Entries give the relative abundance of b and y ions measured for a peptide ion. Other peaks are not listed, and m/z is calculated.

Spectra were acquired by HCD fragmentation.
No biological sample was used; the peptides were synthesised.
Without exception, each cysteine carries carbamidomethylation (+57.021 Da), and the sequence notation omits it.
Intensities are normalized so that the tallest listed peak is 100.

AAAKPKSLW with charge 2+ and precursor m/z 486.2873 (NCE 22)
<peaks>
630.361 / 100% (y5)
767.477 / 82% (b8)
205.097 / 65% (y1)
415.250 / 48% (y7^2)
384.242 / 33% (b8^2)
829.493 / 32% (y7)
143.081 / 31% (b2)
450.769 / 30% (y8^2)
758.456 / 16% (y6)
318.181 / 13% (y2)
654.393 / 12% (b7)
214.119 / 11% (b3)
342.214 / 9% (b4)
567.361 / 8% (b6)
379.732 / 7% (y6^2)
405.213 / 3% (y3)
533.308 / 3% (y4)
</peaks>

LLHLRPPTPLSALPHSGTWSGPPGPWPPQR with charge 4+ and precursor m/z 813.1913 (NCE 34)
<peaks>
934.489 / 100% (y8)
497.283 / 86% (y4)
516.275 / 56% (y9^2)
837.437 / 37% (y7)
780.415 / 33% (y6)
1031.542 / 28% (y9)
364.234 / 27% (b3)
1088.564 / 25% (y10)
1409.863 / 20% (b13)
400.230 / 19% (y3)
1175.596 / 18% (y11)
175.119 / 15% (y1)
648.893 / 14% (b12^2)
683.362 / 13% (y5)
467.748 / 12% (y8^2)
633.419 / 12% (b5)
249.145 / 11% (y4^2)
928.573 / 9% (b8)
390.711 / 8% (y6^2)
920.948 / 8% (y17^2)
1110.108 / 8% (b21^2)
464.790 / 7% (b8^2)
477.318 / 7% (b4)
705.435 / 7% (b13^2)
1008.530 / 7% (y28^3)
1361.675 / 7% (y12)
1606.776 / 7% (y15)
613.374 / 6% (b11^2)
227.175 / 5% (b2)
569.858 / 5% (b10^2)
1296.779 / 5% (b12)
1519.744 / 5% (y14)
303.178 / 4% (y2)
760.376 / 4% (y14^2)
822.491 / 4% (b15^2)
1235.671 / 4% (b24^2)
1462.723 / 4% (y13)
365.740 / 3% (b6^2)
414.266 / 3% (b7^2)
721.401 / 3% (b20^3)
856.468 / 3% (b25^3)
872.421 / 3% (y16^2)
945.041 / 3% (b18^2)
977.490 / 3% (y18^2)
681.341 / 2% (y12^2)
</peaks>

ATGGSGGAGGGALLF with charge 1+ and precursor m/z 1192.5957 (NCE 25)
<peaks>
1027.517 / 100% (b14)
914.433 / 99% (b13)
801.349 / 65% (b12)
1020.511 / 24% (y13)
634.356 / 19% (y7)
730.311 / 19% (b11)
819.436 / 15% (y10)
559.247 / 12% (b8)
673.290 / 12% (b10)
616.269 / 11% (b9)
963.489 / 11% (y12)
762.414 / 10% (y9)
705.393 / 8% (y8)
488.210 / 5% (b7)
906.468 / 5% (y11)
1121.559 / 2% (y14)
</peaks>

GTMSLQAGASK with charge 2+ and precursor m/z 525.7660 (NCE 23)
<peaks>
761.415 / 100% (y8)
446.731 / 77% (y9^2)
561.299 / 58% (y6)
892.456 / 45% (y9)
674.383 / 40% (y7)
433.241 / 29% (y5)
159.076 / 19% (b2)
362.203 / 17% (y4)
234.145 / 15% (y2)
377.149 / 13% (b4)
490.233 / 9% (b5)
305.182 / 5% (y3)
497.255 / 5% (y10^2)
290.117 / 4% (b3)
618.292 / 4% (b6)
689.329 / 4% (b7)
817.387 / 4% (b9)
147.113 / 3% (y1)
337.695 / 2% (y7^2)
381.211 / 2% (y8^2)
904.419 / 2% (b10)
</peaks>

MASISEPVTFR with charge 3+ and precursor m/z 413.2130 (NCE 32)
<peaks>
619.356 / 100% (y5)
423.235 / 72% (y3)
175.119 / 69% (y1)
522.303 / 40% (y4)
203.085 / 38% (b2)
290.117 / 28% (b3)
322.187 / 25% (y2)
310.182 / 22% (y5^2)
835.431 / 22% (y7)
490.233 / 8% (b5)
748.399 / 5% (y6)
403.201 / 3% (b4)
</peaks>

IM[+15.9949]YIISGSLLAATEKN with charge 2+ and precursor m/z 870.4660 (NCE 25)
<peaks>
424.190 / 100% (b3)
1090.574 / 96% (y11)
537.274 / 89% (b4)
261.127 / 86% (b2)
1203.658 / 84% (y12)
1479.805 / 50% (y14)
1003.542 / 40% (y10)
633.320 / 28% (y6)
491.246 / 27% (y4)
562.283 / 27% (y5)
650.358 / 27% (b5)
1316.742 / 24% (y13)
746.404 / 17% (y7)
261.156 / 12% (y2)
946.520 / 10% (y9)
390.198 / 9% (y3)
737.390 / 8% (b6)
859.488 / 7% (y8)
994.528 / 7% (b9)
1107.612 / 7% (b10)
1178.649 / 6% (b11)
813.924 / 5% (y15^2)
881.444 / 5% (b8)
1249.686 / 5% (b12)
740.406 / 4% (y14^2)
794.412 / 3% (b7)
133.061 / 2% (y1)
602.333 / 2% (y12^2)
804.439 / 1% (b15^2)
</peaks>

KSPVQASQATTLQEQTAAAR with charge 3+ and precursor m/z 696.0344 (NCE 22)
<peaks>
874.438 / 100% (y8)
746.379 / 79% (y7)
617.337 / 50% (y6)
489.278 / 31% (y5)
388.230 / 23% (y4)
735.383 / 23% (b14^2)
317.193 / 21% (y3)
670.862 / 21% (b13^2)
987.522 / 21% (y9)
1099.574 / 21% (b11)
998.527 / 19% (b10)
606.833 / 17% (b12^2)
494.265 / 15% (y9^2)
897.479 / 15% (b9)
1212.658 / 15% (b12)
246.156 / 13% (y2)
437.723 / 13% (y8^2)
499.767 / 13% (b10^2)
1088.569 / 13% (y10)
550.291 / 12% (b11^2)
449.243 / 10% (b9^2)
611.351 / 10% (b6)
799.413 / 10% (b15^2)
826.442 / 10% (b8)
849.936 / 10% (b16^2)
175.119 / 8% (y1)
412.255 / 8% (b4)
544.788 / 8% (y10^2)
540.314 / 6% (b5)
595.312 / 6% (y11^2)
885.455 / 6% (b17^2)
216.134 / 4% (b2)
413.725 / 4% (b8^2)
698.383 / 4% (b7)
837.924 / 4% (y16^2)
1189.617 / 4% (y11)
1340.717 / 4% (b13)
373.693 / 2% (y7^2)
920.974 / 2% (b18^2)
956.492 / 2% (b19^2)
1260.654 / 2% (y12)
1469.759 / 2% (b14)
</peaks>

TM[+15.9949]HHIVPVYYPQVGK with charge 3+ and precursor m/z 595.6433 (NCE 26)
<peaks>
525.785 / 100% (y9^2)
735.361 / 85% (b6)
854.441 / 77% (y7)
528.314 / 68% (y5)
368.184 / 53% (b6^2)
1050.562 / 52% (y9)
416.710 / 37% (b7^2)
636.292 / 34% (b5)
691.377 / 32% (y6)
466.245 / 24% (b8^2)
318.650 / 22% (b5^2)
523.208 / 21% (b4)
547.776 / 17% (b9^2)
931.482 / 16% (b8)
953.509 / 12% (y8)
1094.545 / 11% (b9)
264.661 / 7% (y5^2)
303.203 / 7% (y3)
346.192 / 6% (y6^2)
204.134 / 5% (y2)
575.319 / 5% (y10^2)
629.308 / 5% (b10^2)
386.149 / 3% (b3)
768.920 / 3% (y13^2)
249.090 / 2% (b2)
427.724 / 2% (y7^2)
262.108 / 1% (b4^2)
431.261 / 1% (y4)
</peaks>

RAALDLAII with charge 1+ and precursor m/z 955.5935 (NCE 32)
<peaks>
527.294 / 100% (b5)
824.499 / 11% (b8)
711.415 / 8% (b7)
640.378 / 6% (b6)
412.267 / 5% (b4)
228.146 / 3% (b2)
</peaks>

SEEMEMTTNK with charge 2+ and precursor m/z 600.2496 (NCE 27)
<peaks>
983.417 / 100% (y8)
217.082 / 93% (b2)
854.375 / 62% (y7)
723.334 / 53% (y6)
346.124 / 46% (b3)
594.292 / 35% (y5)
463.251 / 29% (y4)
362.203 / 14% (y3)
261.156 / 8% (y2)
606.208 / 8% (b5)
477.165 / 7% (b4)
147.113 / 6% (y1)
492.212 / 5% (y8^2)
</peaks>

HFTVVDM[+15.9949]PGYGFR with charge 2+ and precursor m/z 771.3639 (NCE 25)
<peaks>
285.135 / 100% (b2)
1257.593 / 64% (y11)
843.382 / 24% (y7)
1057.477 / 21% (y9)
696.346 / 19% (y6)
699.346 / 19% (b6)
958.409 / 17% (y8)
1156.546 / 16% (y10)
386.182 / 13% (b3)
1404.662 / 13% (y12)
485.251 / 12% (b4)
584.319 / 11% (b5)
846.381 / 7% (b7)
702.834 / 6% (y12^2)
379.209 / 4% (y3)
175.119 / 3% (y1)
1163.519 / 2% (b10)
1367.609 / 2% (b12)
542.272 / 1% (y4)
578.776 / 1% (y10^2)
599.294 / 1% (y5)
</peaks>